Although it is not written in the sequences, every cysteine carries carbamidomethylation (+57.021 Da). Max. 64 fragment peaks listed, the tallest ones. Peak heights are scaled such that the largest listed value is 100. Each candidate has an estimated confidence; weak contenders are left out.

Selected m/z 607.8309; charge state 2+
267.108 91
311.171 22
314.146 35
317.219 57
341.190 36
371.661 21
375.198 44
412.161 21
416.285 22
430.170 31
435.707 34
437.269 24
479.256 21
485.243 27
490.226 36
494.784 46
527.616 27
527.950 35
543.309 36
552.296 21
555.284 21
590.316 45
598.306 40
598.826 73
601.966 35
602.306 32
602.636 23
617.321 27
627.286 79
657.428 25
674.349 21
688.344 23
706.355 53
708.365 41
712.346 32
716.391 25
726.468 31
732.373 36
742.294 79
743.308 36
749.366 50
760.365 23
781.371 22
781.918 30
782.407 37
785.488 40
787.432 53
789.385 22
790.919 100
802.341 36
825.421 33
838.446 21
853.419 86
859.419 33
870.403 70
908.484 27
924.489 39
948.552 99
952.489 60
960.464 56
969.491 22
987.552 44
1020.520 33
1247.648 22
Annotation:
y(3): 317.219
y(4): 416.285
y(6): 657.428
y(7): 785.488
y(8): 948.552
y(9)++: 543.309
b(2): 267.108
b(3): 430.170
b(3)-H2O: 412.161
precursor-H2O++: 598.826
Top hit: EHYQQLVGLK, probability 99%
Modifications: none | Elemental formula: C55H87N15O16 | Intensity explained: 20% | Cleavages seen: 6 of 9 | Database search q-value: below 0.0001
Likely co-fragmented peptide: ARFETTFVKDHDEAR (3+), giving y(3) 375.198, y(4) 490.226, y(5) 627.286, b(6) 706.355, b(7) 853.419, y(7) 870.403, b(8) 952.489

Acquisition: The sample analysed here came from Myxococcus xanthus. Conditions of this sample: material: cells; treatment: biotin 100 µM and cephalexin 35 µg/ml; time: 4 h; medium: 1% CTT liquid medium; extract: streptavidin enrichment of biotinylated proteins, on-bead tryptic digest. Protein digestion was performed with trypsin. Mass spectrometer Orbitrap Exploris 480, fragmentation HCD.